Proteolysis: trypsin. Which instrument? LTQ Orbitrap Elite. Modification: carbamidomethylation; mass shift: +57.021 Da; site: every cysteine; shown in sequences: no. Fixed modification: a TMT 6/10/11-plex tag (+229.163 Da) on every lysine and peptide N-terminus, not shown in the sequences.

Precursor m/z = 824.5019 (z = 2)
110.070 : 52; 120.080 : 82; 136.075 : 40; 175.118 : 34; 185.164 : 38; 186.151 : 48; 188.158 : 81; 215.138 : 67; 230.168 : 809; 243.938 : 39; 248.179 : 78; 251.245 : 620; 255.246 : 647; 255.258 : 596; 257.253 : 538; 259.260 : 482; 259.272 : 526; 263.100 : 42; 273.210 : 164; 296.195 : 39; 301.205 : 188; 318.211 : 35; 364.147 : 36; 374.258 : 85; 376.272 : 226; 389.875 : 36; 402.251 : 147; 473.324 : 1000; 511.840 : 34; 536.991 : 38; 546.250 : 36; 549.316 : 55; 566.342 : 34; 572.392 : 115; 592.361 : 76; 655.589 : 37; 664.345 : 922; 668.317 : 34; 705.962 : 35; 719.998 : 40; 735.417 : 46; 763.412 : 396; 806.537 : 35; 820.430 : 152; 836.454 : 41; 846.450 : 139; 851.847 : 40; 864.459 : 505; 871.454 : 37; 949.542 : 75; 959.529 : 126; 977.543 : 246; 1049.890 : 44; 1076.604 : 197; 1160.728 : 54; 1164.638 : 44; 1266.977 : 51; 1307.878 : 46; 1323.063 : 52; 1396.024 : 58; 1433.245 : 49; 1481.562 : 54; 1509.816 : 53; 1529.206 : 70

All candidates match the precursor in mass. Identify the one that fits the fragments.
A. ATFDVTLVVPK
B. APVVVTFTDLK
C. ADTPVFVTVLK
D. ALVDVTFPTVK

Answer: A
b and y ion matches: 11 for A, 2 for B, 3 for C and 2 for D.

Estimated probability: 0.99
Fragment annotation: 473.324: y(2), 664.345: b(4), 230.168: cleaved tag, 864.459: b(6), 763.412: b(5), 977.543: b(7), 376.272: y(1), 1076.604: b(8), 301.205: b(1), 273.210: a(1), 402.251: b(2), 846.450: b(6)-H2O, 959.529: b(7)-H2O, 572.392: y(3), 374.258: a(2), 120.080: F immonium, 949.542: a(7), 215.138: int. TL, 549.316: b(3), 735.417: a(5), 263.100: int. FD, 296.195: int. VVP, 364.147: int. TFD